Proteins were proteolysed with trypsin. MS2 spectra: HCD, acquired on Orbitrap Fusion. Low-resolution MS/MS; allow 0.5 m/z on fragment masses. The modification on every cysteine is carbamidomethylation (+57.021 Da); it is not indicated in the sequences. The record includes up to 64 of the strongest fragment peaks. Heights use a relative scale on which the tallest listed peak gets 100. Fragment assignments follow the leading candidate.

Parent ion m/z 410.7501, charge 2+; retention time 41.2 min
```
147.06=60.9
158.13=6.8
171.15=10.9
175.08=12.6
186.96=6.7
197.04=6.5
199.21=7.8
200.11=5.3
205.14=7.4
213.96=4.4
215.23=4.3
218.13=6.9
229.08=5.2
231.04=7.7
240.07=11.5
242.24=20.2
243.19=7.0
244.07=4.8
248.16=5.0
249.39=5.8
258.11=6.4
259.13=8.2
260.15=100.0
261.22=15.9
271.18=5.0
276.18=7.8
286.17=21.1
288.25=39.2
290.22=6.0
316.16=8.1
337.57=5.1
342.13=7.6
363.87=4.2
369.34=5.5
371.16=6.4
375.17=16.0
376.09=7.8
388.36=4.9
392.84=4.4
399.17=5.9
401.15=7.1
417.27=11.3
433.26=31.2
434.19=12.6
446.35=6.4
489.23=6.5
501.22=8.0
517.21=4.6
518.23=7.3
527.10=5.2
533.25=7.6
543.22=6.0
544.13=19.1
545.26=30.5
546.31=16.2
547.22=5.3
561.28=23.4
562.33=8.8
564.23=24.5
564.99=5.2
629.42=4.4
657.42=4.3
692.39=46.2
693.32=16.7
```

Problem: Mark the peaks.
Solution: y1 +K 147.06, y2 +I 260.15, y3 +D 375.17, y5 +GI 545.26, y6 +F 692.39, b2 +KF 276.18, b4 +GI 446.35, b5 +D 561.28, y2-H2O 242.24, b2-H2O 258.11, b2-NH3 259.13, b3-NH3 316.16, b5-H2O 543.22, a2 248.16, b5 13C 562.33, y6 13C 693.32

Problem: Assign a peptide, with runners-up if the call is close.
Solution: {"KFGIDIK": "strong, 95%"}

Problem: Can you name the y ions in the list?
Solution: y1, y2, y3, y5 and y6.